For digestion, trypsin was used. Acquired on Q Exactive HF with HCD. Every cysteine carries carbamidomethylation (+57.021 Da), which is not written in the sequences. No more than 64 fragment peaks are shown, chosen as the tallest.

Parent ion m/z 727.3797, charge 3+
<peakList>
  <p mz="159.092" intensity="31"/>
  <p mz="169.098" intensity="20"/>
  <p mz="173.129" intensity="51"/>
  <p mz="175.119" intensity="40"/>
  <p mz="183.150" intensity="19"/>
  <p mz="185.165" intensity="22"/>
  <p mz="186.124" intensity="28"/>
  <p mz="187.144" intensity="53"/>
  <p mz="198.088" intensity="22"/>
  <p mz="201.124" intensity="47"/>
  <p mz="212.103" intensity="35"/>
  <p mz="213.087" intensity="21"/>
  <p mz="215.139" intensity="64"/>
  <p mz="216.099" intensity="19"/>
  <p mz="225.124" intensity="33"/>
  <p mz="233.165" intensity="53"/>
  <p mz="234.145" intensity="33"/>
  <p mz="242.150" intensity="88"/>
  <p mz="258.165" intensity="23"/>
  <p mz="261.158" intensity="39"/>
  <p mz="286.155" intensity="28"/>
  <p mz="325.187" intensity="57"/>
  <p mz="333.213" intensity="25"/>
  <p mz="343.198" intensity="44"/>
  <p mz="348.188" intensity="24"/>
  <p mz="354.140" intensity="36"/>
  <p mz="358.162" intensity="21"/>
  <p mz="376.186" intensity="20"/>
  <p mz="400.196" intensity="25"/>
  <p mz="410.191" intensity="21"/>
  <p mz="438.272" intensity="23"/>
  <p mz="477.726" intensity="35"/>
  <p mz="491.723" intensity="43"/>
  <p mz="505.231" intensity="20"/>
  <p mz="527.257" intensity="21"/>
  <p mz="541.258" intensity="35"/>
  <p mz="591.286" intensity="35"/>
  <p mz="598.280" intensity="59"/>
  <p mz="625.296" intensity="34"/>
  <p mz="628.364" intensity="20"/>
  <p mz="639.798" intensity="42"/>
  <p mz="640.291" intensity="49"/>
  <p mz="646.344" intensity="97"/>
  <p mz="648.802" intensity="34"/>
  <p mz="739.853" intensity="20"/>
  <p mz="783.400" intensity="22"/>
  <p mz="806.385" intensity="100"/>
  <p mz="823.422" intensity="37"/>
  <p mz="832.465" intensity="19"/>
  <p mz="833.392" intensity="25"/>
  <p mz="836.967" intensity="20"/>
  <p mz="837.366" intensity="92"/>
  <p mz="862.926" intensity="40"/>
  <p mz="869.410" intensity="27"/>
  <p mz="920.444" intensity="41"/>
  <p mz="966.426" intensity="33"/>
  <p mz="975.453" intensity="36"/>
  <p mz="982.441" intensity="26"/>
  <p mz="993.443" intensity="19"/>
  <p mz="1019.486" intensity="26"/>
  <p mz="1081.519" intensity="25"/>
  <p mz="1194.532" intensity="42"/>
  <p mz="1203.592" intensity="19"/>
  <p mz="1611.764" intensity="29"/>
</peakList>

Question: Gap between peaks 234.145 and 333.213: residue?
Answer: The separation is 99.068, consistent with valine (V) at residue mass 99.068.

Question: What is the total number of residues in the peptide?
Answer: Number of residues: 19.

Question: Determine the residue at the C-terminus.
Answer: It is lysine (K).

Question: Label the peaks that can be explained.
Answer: 225.124 (b(2)-NH3); 234.145 (y(2)); 242.150 (b(2)); 325.187 (b(3)-H2O); 333.213 (y(3)); 343.198 (b(3)); 438.272 (b(4)-H2O); 646.344 (y(6)); 783.400 (y(7)); 806.385 (y(14)++); 862.926 (y(15)++); 1203.592 (y(10)); 1611.764 (y(14))

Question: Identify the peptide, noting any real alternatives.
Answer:
- IQTILPSSHCIFHPTDVSK, 99%

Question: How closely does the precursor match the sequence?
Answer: The error is +3.5 ppm, given a calculated m/z of 727.3771.

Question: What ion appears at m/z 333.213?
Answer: m/z 333.213 is due to y(3), that is, the last 3 residues (VSK), charge 1+.